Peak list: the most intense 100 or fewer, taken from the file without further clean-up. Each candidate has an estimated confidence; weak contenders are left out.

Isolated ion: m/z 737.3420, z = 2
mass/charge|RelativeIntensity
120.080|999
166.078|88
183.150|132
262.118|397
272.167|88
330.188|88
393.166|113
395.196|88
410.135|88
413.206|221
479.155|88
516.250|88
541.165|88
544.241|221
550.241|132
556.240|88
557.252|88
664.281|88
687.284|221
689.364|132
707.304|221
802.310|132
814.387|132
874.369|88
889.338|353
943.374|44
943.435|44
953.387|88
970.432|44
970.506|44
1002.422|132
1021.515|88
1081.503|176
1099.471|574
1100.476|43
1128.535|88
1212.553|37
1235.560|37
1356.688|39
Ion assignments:
120.080  F immonium
1099.471  y9
262.118  b3
889.338  y7
544.241  int(PISDM)
687.284  y5
707.304  int(PISDMY)
1081.503  b10
550.241  y9 2+
802.310  y6
1002.422  y8
410.135  int(DMY)
556.240  y4
1100.476  y9 13C
1212.553  b11
Rank 1: GGFIPISDMYMDK
ID confidence: 0.99
Elemental formula: C66H100N14O20S2
Calculated mass: 1472.6680 Da
Explained intensity: 64%
Bond coverage: 9 of 12
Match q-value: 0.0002
Protein: Xylulose kinase (LOC101494489, A0A1S2Y9P6)
Precursor neutral mass: 1472.669 Da
Order taken from the database: G1-F3, D12-K13

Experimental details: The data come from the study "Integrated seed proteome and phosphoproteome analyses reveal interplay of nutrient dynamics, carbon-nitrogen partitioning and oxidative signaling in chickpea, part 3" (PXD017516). organism=Cicer arietinum. Sample details: material: seed; extract: TiO2 phosphopeptide enrichment. The protein sample was treated with trypsin for digestion. Instrument = TripleTOF 6600.